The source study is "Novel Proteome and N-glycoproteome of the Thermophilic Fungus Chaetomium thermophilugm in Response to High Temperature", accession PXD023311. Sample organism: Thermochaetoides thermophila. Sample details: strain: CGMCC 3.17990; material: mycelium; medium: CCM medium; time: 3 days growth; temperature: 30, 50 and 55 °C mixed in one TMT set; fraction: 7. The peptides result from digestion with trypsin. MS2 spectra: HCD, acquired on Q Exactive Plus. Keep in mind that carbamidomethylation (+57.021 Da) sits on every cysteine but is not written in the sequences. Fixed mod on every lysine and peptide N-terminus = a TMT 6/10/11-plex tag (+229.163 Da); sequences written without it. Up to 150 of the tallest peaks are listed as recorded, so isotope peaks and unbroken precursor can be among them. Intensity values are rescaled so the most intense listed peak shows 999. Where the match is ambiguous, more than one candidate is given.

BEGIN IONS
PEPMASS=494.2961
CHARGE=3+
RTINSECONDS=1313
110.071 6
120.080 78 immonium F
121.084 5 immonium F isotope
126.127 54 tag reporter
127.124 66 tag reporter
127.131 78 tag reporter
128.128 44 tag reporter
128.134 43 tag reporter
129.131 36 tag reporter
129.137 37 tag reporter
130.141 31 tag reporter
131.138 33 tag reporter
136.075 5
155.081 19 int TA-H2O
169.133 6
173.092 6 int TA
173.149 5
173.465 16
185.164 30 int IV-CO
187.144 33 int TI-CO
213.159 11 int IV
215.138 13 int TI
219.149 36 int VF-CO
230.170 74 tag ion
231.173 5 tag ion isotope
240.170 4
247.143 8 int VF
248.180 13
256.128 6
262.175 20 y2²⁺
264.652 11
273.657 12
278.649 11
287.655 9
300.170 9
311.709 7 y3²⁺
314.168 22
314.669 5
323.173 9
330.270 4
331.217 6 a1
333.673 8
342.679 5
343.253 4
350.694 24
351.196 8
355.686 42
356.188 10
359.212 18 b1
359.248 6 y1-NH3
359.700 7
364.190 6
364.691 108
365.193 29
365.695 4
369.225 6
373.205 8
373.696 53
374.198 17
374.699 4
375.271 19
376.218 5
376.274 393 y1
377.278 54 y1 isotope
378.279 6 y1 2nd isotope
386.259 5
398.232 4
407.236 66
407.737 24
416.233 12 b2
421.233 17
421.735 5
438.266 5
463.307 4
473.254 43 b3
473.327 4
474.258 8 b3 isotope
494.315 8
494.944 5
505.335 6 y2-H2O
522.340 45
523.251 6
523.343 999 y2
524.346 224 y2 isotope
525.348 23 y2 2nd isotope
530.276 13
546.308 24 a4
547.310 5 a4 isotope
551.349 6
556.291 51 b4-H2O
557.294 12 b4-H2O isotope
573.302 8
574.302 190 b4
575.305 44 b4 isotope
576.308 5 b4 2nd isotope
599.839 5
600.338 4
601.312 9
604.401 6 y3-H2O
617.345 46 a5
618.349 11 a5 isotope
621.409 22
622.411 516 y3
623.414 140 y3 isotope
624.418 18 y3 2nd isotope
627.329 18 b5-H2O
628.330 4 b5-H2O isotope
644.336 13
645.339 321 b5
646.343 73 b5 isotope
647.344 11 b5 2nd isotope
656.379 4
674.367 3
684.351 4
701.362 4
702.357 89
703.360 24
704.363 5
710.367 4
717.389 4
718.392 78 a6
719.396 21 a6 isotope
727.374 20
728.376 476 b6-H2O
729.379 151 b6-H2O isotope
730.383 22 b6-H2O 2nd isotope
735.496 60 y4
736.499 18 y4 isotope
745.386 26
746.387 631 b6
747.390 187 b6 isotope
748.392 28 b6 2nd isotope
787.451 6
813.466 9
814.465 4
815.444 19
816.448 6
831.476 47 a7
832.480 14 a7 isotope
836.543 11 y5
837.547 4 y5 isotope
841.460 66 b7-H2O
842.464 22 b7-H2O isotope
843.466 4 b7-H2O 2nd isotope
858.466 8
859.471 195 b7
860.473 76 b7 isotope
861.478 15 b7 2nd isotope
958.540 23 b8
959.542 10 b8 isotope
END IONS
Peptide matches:
1) EGGTATIVFK | 99%
Modified residues: only the fixed ones
Molecular formula: C62[13C]8H115N13[15N]2O19
Calculated mass: 1479.8703 Da
Explained intensity: 86%
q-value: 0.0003
Neutral mass: 1479.866 Da
Order not fixed by the main ion series: none